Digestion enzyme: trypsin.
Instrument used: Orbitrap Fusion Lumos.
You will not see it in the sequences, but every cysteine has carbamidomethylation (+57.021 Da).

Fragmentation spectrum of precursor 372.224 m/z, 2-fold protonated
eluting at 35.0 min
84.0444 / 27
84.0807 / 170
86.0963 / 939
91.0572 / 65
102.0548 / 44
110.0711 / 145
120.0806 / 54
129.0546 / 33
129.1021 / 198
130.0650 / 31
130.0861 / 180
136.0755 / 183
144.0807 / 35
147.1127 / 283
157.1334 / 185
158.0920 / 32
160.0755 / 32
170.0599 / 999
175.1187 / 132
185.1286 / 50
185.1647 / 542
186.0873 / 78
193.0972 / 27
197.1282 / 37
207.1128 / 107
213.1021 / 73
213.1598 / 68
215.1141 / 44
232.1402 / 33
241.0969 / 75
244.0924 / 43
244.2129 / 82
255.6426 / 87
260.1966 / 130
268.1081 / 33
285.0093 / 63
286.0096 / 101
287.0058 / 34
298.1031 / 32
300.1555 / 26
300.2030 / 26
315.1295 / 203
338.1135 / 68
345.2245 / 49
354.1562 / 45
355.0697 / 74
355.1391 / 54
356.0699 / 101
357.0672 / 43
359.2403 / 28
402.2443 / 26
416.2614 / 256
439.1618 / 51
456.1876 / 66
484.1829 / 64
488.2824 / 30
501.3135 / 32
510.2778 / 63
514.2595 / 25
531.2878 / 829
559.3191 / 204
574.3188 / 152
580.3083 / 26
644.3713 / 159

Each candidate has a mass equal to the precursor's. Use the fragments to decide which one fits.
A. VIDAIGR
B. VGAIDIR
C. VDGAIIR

A. A count of matched b and y ions gives 7 for A, 2 for B and 2 for C.

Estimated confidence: 99%
Interpreted peaks:
175.1187: y1 +R
232.1402: y2 +G
345.2245: y3 +I
416.2614: y4 +A
531.2878: y5 +D
644.3713: y6 +I
213.1598: b2 +VI
158.0920: y1-NH3
215.1141: y2-NH3
514.2595: y5-NH3
185.1647: a2
300.1555: internal-IDA
86.0963: immonium L/I